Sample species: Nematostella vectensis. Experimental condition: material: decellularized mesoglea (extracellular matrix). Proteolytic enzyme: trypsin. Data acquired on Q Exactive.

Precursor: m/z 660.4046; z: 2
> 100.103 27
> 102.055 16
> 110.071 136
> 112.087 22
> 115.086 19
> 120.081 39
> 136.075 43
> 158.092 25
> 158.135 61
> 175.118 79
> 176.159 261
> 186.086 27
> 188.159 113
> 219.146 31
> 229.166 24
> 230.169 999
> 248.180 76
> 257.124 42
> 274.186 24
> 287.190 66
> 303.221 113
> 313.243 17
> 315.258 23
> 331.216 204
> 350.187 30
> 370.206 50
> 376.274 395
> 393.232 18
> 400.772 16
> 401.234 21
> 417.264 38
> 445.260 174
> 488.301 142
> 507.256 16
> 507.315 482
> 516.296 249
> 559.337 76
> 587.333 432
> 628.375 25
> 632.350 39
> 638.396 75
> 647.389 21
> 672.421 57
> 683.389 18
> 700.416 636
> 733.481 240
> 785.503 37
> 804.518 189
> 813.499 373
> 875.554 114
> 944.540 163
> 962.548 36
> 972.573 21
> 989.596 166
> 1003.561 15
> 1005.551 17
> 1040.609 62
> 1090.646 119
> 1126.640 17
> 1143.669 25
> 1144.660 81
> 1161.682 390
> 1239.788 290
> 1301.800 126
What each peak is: 376.27 is y1, 507.32 is y2, 733.48 is y4, 804.52 is y5, 875.55 is y6, 989.60 is y7, 331.22 is b1, 445.26 is b2, 516.30 is b3, 587.33 is b4, 700.42 is b5, 813.50 is b6, 944.54 is b7, 972.57 is y7-NH3, 683.39 is b5-NH3, 303.22 is a1, 417.26 is a2, 488.30 is a3, 559.34 is a4, 672.42 is a5, 785.50 is a6, 158.09 is internal NA-CO, 186.09 is internal NA, 257.12 is internal NAA, 370.21 is internal NAAL, 230.17 is whole tag
Suggested sequence: [TMT6plex]-TNAALIMK[TMT6plex] 0.90
Chemical formula: C53[13C]8H108N12[15N]2O15S
Theoretical neutral mass: 1318.8048 Da
Intensity explained: 68%
Cleavages seen: 7 of 7
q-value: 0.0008
From protein: ADF-H domain-containing protein (NEMVEDRAFT_v1g174161, A7STG9)
Protein positions: 28-35
Taxon: Nematostella vectensis
Neutral mass: 1318.795 Da